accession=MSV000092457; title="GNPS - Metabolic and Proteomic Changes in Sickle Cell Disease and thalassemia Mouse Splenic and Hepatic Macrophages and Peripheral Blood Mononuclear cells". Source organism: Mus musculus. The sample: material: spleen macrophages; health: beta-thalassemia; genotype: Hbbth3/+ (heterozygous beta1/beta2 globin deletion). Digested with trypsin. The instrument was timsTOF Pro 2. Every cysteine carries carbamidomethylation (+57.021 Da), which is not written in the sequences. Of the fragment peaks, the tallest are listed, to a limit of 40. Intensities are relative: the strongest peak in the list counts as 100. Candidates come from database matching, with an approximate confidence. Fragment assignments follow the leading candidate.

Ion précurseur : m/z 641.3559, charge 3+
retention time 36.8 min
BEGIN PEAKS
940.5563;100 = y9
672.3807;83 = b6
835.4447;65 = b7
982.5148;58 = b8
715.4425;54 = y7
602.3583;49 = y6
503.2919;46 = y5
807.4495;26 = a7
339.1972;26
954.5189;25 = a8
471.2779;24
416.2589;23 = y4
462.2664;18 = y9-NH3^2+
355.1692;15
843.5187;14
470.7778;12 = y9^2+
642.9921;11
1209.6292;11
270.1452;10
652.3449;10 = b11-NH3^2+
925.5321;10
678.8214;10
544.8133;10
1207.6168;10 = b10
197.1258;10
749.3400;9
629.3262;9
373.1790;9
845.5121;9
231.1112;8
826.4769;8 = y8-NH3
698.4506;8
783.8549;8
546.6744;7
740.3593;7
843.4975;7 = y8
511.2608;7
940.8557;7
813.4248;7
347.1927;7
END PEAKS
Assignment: FRPSIAYFPQIVSVAAR (99%)
Elemental formula: C91H140N24O22; Monoisotopic mass: 1921.0574 Da; Cleavages seen: 8 of 16; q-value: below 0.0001; Organism: Mus musculus; Neutral mass: 1921.046 Da; Order not shown by the fragments: F1-A6, V14-R17